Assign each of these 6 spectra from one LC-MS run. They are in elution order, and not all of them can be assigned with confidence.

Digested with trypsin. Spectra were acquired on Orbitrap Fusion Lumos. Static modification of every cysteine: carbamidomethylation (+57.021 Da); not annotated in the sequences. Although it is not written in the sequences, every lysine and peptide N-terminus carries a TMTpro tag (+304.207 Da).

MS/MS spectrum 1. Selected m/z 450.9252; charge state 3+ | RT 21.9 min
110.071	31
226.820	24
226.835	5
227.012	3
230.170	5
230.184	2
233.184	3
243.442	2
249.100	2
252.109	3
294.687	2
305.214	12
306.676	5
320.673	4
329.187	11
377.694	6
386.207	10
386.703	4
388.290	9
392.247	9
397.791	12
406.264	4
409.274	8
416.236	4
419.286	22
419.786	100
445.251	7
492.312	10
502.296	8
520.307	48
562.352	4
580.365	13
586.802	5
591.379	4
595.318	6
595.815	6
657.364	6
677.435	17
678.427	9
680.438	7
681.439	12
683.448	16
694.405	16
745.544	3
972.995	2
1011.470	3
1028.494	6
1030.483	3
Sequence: no peptide assigned

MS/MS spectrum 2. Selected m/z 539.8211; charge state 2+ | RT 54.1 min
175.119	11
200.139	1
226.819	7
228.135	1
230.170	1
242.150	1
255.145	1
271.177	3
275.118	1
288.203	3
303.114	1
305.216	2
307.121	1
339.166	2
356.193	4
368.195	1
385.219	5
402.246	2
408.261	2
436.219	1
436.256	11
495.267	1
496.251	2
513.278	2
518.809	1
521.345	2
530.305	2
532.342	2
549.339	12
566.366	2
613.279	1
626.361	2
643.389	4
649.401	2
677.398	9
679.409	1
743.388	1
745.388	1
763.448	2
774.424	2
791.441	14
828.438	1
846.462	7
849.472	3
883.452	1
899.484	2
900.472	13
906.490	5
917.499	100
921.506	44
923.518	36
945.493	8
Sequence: MAAVNLR
Posterior probability: 30%
Also possible: MIQAGVR (15%)
More than one sequence is compatible with the scan.
Peak annotations, assuming the first:
175.119  y1
288.203  y2
402.246  y3
643.389  y6
436.256  b1
677.398  b4
791.441  b5
271.177  y2-NH3
385.219  y3-NH3
626.361  y6-NH3
408.261  a1
649.401  a4
763.448  a5
305.216  tag ion

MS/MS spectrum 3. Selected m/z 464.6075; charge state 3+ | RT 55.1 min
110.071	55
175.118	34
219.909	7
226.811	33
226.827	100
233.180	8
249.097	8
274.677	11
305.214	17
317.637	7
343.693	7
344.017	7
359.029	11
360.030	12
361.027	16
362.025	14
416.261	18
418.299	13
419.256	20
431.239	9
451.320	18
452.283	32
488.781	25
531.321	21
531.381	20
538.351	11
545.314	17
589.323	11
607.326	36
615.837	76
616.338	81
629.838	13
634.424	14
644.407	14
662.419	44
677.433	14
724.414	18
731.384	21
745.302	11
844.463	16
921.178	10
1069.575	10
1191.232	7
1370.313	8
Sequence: SRLWELQR
Posterior probability: 85%
Error: +0.1 ppm
Peak annotations:
175.118  y1
416.261  y3
731.384  y5
844.463  y6
274.677  b2 2+
488.781  b5 2+
531.321  b2-NH3
644.407  b3-NH3
305.214  tag ion

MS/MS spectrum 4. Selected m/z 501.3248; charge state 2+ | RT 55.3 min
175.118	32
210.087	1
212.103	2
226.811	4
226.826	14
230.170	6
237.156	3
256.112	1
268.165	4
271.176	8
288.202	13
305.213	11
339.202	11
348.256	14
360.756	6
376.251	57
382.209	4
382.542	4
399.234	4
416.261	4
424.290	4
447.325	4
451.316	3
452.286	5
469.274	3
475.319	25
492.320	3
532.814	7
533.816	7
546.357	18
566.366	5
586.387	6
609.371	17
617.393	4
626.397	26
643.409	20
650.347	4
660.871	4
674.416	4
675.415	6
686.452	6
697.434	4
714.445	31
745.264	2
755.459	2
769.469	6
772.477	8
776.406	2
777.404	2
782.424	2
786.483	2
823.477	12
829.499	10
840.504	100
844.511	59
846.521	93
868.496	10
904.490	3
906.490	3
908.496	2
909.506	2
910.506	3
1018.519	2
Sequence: APLGALR
Posterior probability: 50%
Peak annotations:
175.118  y1
288.202  y2
416.261  y4
626.397  y6
376.251  b1
586.387  b3
643.409  b4
714.445  b5
271.176  y2-NH3
399.234  y4-NH3
609.371  y6-NH3
348.256  a1
686.452  a5
492.320  precursor-H2O 2+
268.165  int PLG
339.202  int PLGA
452.286  int PLGAL
305.213  tag ion

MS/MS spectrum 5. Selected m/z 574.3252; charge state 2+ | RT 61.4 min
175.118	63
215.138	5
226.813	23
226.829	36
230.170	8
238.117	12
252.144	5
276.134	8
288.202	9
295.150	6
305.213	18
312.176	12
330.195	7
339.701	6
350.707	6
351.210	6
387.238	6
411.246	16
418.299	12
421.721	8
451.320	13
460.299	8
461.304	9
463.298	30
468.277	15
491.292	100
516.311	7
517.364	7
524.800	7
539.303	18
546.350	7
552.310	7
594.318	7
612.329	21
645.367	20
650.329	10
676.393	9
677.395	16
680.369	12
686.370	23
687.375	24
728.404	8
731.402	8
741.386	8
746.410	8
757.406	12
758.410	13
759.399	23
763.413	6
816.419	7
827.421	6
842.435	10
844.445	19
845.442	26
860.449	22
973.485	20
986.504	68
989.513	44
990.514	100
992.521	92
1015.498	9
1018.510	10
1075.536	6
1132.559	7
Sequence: YAGYTLR
Posterior probability: 65%
Peak annotations:
175.118  y1
288.202  y2
552.310  y4
680.369  y6
468.277  b1
759.399  b4
860.449  b5
741.386  b4-H2O
842.435  b5-H2O
731.402  a4
305.213  tag ion
Further peaks fit a co-eluting peptide: WPGTESAFQVHR (3+), giving y2 312.176, y3 411.246, y4 539.303, b3 645.367, y5 686.370, b4 746.410, y6 757.406, y7 844.445, y8 973.485

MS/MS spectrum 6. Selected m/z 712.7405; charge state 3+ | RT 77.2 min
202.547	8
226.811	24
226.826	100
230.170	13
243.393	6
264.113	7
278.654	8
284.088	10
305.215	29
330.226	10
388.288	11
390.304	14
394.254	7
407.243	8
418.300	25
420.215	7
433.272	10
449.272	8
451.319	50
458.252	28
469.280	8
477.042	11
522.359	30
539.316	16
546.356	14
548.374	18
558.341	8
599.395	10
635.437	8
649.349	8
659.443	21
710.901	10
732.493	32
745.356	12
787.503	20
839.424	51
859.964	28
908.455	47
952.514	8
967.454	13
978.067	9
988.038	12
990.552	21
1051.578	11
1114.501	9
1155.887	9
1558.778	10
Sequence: QLIQLNTLPELEQHR
Posterior probability: 80%
Peak annotations:
908.455  y7
433.272  b1
546.356  b2
659.443  b3
787.503  b4
305.215  tag ion